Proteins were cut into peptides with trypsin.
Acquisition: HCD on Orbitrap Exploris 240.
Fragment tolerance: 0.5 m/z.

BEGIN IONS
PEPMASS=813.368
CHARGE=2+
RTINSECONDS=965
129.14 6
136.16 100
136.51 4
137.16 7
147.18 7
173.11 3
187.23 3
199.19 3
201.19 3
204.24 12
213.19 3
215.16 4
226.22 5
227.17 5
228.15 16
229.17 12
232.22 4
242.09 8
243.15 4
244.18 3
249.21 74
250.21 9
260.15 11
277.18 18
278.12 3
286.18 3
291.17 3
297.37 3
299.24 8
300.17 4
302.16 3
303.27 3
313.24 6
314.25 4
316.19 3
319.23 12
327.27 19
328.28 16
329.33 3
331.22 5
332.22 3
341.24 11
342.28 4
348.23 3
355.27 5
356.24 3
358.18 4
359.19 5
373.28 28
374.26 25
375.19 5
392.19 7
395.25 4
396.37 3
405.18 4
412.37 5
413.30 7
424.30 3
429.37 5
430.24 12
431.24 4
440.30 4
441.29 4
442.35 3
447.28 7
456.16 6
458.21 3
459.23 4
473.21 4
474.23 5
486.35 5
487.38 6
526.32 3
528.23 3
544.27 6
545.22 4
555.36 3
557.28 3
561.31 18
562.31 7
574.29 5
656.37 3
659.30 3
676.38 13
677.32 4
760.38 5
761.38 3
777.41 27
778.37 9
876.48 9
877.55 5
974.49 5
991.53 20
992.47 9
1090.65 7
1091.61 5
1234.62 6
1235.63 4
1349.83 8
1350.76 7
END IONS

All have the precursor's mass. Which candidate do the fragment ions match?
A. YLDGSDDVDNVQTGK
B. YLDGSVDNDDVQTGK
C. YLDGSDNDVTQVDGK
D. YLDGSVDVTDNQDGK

D, which is YLDGSVDVTDNQDGK. For the b and y ions, the match counts are 9 for A, 9 for B, 10 for C and 14 for D.

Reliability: firm, 99%
Fragment ions: 129.14 (y1-H2O), 147.18 (y1), 187.23 (y2-NH3), 204.24 (y2), 249.21 (a2), 260.15 (b2-NH3), 277.18 (b2), 302.16 (y3-NH3), 319.23 (y3), 392.19 (b3), 429.37 (y4-H2O), 430.24 (y4-NH3), 447.28 (y4), 544.27 (y5-NH3), 561.31 (y5), 562.31 (y5 isotope), 659.30 (y6-NH3), 676.38 (y6), 677.32 (y6 isotope), 760.38 (y7-NH3), 761.38 (y7-NH3 isotope), 777.41 (y7), 778.37 (y7 isotope), 876.48 (y8), 877.55 (y8 isotope), 974.49 (y9-NH3), 991.53 (y9), 992.47 (y9 isotope), 1090.65 (y10), 1091.61 (y10 isotope), 1234.62 (y12), 1235.63 (y12 isotope), 1349.83 (y13), 1350.76 (y13 isotope)